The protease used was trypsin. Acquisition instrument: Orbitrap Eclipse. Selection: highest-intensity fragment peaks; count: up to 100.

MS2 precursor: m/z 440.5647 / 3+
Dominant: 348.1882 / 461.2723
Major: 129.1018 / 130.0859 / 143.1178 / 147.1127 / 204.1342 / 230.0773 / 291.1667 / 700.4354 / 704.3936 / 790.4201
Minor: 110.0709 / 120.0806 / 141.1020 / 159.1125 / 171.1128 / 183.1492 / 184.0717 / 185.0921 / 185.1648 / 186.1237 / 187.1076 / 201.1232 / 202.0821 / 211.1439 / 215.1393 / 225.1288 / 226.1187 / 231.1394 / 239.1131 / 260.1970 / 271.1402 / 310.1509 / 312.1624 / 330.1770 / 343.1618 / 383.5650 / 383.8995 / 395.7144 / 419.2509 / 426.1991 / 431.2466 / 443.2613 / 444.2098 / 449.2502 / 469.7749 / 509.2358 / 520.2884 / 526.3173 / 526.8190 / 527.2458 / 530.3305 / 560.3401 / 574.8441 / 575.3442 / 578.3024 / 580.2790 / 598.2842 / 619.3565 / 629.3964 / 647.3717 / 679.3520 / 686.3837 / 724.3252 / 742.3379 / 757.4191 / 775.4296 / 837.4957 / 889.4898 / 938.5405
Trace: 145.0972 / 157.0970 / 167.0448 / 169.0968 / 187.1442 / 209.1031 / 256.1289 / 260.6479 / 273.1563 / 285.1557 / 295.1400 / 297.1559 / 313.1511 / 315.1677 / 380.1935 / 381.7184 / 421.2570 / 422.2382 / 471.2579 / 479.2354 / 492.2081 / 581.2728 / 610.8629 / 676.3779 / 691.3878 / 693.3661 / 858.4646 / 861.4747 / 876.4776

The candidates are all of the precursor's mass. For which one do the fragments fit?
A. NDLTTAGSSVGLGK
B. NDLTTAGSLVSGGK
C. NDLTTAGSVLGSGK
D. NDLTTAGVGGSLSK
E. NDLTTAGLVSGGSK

(C)
Number of matched b and y ions: 11 for A, 11 for B, 14 for C, 8 for D and 10 for E.

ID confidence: 0.99
Ion assignments: 129.1018 -> y1-H2O, 130.0859 -> y1-NH3, 147.1127 -> y1, 186.1237 -> y2-H2O, 187.1076 -> y2-NH3, 187.1442 -> LT-CO internal, 202.0821 -> a2, 204.1342 -> y2, 215.1393 -> LT internal, 230.0773 -> b2, 231.1394 -> y5^2+, 273.1563 -> y3-H2O, 291.1667 -> y3, 315.1677 -> a3, 330.1770 -> y4-H2O, 343.1618 -> b3, 348.1882 -> y4, 426.1991 -> b4-H2O, 443.2613 -> y5-H2O, 444.2098 -> b4, 461.2723 -> y5, 527.2458 -> b5-H2O, 560.3401 -> y6, 598.2842 -> b6-H2O, 647.3717 -> y7, 686.3837 -> y8-H2O, 704.3936 -> y8, 742.3379 -> b8-H2O, 757.4191 -> y9-H2O, 775.4296 -> y9, 858.4646 -> y10-H2O, 876.4776 -> y10
Probably mixed in: VAPLTHAVGNVLK (3+, m/z 440.27): 171.1128 -> b2, 260.1970 -> y2, 530.3305 -> y5, 619.3565 -> b6, 629.3964 -> y6, 700.4354 -> y7, 837.4957 -> y8, 938.5405 -> y9